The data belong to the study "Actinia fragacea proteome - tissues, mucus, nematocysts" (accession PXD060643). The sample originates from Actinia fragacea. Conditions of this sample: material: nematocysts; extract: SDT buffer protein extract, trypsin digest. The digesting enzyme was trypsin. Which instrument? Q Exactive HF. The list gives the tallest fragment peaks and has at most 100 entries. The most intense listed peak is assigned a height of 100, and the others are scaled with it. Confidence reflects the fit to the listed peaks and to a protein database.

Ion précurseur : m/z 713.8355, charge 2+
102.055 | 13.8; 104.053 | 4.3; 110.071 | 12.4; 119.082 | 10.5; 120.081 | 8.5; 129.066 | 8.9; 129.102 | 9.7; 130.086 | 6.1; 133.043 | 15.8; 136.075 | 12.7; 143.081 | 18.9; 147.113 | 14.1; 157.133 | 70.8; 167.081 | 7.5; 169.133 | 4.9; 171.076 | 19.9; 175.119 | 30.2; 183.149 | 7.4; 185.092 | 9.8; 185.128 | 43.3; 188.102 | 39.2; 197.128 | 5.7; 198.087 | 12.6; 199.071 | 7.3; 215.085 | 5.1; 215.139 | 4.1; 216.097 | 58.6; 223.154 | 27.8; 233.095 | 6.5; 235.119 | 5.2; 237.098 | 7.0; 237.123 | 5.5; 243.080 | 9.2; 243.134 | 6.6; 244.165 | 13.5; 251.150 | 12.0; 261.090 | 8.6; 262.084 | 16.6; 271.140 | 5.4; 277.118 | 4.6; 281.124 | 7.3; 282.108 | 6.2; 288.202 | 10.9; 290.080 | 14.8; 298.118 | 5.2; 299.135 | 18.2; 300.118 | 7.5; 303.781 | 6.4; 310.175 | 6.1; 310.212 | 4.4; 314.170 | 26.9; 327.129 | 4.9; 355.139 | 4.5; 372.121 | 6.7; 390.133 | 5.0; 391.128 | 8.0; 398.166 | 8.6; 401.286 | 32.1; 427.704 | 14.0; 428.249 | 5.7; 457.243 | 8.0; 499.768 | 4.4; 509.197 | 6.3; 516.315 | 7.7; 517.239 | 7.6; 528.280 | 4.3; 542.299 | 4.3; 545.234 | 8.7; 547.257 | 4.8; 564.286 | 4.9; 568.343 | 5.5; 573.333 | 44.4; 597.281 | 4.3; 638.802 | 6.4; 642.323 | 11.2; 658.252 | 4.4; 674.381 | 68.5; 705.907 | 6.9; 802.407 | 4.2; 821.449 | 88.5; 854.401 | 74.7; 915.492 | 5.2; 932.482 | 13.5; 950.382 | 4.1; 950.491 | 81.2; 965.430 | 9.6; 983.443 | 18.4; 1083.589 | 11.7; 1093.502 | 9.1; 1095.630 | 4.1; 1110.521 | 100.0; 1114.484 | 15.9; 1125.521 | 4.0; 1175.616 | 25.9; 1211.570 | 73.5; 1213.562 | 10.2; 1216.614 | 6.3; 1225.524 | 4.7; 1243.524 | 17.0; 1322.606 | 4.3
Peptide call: NTTC(cam)EFTGDILR
Match confidence: confident
Modified residues: carbamidomethylation on C4 | Molecular formula: C59H95N17O22S | Share of listed intensity explained: 50% | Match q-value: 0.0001 | Measured neutral mass: 1425.656 Da | Stretches of unproven order: N1-T2
Annotated peaks:
y1 175.119
y2 288.202
y3 401.286
y4 516.315
y5 573.333
y6 674.381
y7 821.449
y8 950.491
y9 1110.521
y10 1211.570
b2 216.097
y8-H2O 932.482
y9-NH3 1093.502
y10-H2O++ 597.281
b2-H2O 198.087
b2-NH3 199.071
b3-H2O 299.135
b3-NH3 300.118
a2 188.102
internal-TC(cam) 262.084
internal-EF 277.118
internal-C(cam)E 290.080
internal-TC(cam)E 391.128
E immonium 102.055
F immonium 120.081
C(cam) immonium 133.043
Apparently also in the isolation window: AIEMEPDNAFYK (2+), giving y1 147.113, b2 185.128, y2 310.175, b3 314.170, y3 457.243, y4 528.280, y5 642.323, y7 854.401, y8 983.443, y9 1114.484, y10 1243.524